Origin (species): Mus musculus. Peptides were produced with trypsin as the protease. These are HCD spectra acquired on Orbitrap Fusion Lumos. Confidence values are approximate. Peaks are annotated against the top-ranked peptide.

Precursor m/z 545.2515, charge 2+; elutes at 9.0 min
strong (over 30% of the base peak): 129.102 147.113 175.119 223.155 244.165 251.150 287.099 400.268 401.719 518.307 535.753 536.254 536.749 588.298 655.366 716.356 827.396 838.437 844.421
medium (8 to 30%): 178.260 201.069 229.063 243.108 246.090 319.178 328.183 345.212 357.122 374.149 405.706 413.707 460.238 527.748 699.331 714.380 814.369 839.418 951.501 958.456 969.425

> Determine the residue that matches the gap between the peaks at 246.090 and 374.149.
gap=128.059; residue=glutamine (Q); residue mass=128.059

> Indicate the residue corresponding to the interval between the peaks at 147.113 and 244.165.
A gap of 97.052 fits proline (P), residue mass 97.053.

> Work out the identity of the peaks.
147.113 is y1 | 244.165 is y2 | 345.212 is y3 | 460.238 is y4 | 588.298 is y6 | 716.356 is y7 | 844.421 is y8 | 958.456 is y9 | 246.090 is b2 | 374.149 is b3 | 129.102 is y1-H2O | 328.183 is y3-NH3 | 699.331 is y7-NH3 | 827.396 is y8-NH3 | 413.707 is y8-H2O++ | 229.063 is b2-NH3 | 357.122 is b3-NH3 | 243.108 is internal NQ

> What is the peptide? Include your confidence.
#1 MNQQGADTPK: 0.99

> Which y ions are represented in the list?
y1, y2, y3, y4, y6, y7, y8 and y9.

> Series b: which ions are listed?
b2 and b3.

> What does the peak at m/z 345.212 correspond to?
The peak at m/z 345.212 is assigned to y3, which represents the last 3 residues (TPK), charge 1+.